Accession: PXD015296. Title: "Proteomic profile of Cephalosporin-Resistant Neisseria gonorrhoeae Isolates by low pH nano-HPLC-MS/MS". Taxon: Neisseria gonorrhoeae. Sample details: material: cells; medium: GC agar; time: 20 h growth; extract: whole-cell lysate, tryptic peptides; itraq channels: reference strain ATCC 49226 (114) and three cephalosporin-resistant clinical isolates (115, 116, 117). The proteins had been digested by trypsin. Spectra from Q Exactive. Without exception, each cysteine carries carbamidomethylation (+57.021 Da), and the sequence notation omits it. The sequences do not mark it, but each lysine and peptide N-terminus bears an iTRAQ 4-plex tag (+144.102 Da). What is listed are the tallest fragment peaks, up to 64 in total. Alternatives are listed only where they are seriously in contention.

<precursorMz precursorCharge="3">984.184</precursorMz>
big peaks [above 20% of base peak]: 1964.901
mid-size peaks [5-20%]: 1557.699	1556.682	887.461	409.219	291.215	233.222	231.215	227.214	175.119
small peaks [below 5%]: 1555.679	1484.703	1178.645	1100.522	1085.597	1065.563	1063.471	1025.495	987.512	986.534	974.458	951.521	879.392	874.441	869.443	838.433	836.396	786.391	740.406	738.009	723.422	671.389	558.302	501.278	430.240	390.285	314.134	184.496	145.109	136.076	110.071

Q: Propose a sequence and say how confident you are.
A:
#1 DAVAGISEVVTCPSEIINLDFADVK	high

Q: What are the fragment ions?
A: 145.109 (intact tag) | 291.215 (y1) | 314.134 (PSE internal) | 390.285 (y2) | 430.240 (b3) | 501.278 (b4) | 558.302 (b5) | 671.389 (b6) | 723.422 (y5) | 740.406 (b7-H2O) | 838.433 (y6) | 869.443 (b8-H2O) | 874.441 (y14-NH3 2+) | 887.461 (b8) | 951.521 (y7) | 986.534 (b9) | 1065.563 (y8) | 1085.597 (b10) | 1178.645 (y9)

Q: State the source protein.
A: Cell division protein FtsZ (ftsZ, P72079), residues 194 to 218; it is shared, with other genes numbering 1.